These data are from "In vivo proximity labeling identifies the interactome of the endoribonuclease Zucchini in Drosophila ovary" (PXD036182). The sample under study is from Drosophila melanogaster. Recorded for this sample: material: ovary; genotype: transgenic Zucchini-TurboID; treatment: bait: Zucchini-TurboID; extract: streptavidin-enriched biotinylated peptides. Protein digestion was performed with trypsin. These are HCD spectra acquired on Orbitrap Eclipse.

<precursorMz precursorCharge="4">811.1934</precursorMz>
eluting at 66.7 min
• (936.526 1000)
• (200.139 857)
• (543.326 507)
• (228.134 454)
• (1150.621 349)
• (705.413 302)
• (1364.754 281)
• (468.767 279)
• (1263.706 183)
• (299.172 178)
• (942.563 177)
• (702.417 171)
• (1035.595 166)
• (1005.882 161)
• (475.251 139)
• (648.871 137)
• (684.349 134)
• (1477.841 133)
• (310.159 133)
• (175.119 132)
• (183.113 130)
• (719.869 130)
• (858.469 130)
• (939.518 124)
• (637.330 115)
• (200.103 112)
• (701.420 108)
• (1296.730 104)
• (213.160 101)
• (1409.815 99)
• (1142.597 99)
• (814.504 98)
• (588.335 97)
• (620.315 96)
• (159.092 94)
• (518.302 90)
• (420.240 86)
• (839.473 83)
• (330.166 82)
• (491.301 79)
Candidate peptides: {"NIAQAEALAAREQIDAVITLDVPHSVIIDR": 0.90}
Mods: none
Formula: C141H237N41O46
Intensity explained: 60%
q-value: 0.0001
Protein's organism: Drosophila melanogaster
Matched peaks: y8 (936.526) | a2 (200.139) | b2 (228.134) | y10 (1150.621) | y12 (1364.754) | y8²⁺ (468.767) | y11 (1263.706) | b3 (299.172) | y6 (702.417) | y9 (1035.595) | y13 (1477.841) | y1 (175.119) | AQ internal (200.103) | VI internal (213.160) | y9²⁺ (518.302) | y7²⁺ (420.240) | y7 (839.473) | TLD internal (330.166)